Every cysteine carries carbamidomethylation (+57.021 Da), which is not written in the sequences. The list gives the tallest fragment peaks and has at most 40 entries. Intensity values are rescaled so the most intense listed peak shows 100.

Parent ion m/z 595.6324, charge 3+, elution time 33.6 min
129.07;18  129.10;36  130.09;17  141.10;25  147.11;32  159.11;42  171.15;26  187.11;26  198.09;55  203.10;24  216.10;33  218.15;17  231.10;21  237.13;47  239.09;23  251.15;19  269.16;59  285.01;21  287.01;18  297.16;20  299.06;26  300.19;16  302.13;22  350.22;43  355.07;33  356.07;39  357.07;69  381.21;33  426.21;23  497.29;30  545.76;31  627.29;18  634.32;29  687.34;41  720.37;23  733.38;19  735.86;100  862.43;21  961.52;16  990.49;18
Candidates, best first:
- AGSVPPGTTEEQLHYAK [90%]
Calculated monoisotopic mass: 1783.8741 Da; Precursor mass error: +0.7 ppm; Matched intensity: 33%; Backbone bonds with an ion: 7 of 16; Source protein: Sidoreflexin (sfxn2, A0A8C4INY6); Neutral mass: 1783.875 Da
Ions assigned:
147.11  y1 +K
218.15  y2 +A
381.21  y3 +Y
687.34  y12(2+)
735.86  y13(2+) +P
129.07  b2 +AG
216.10  b3 +S
129.10  y1-18
130.09  y1-17
198.09  b3-18
297.16  b4-18

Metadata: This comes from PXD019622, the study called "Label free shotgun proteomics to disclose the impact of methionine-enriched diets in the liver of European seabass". In terms of species, the sample is from Dicentrarchus labrax. Proteins were subjected to digestion with trypsin. Acquisition instrument: Q Exactive.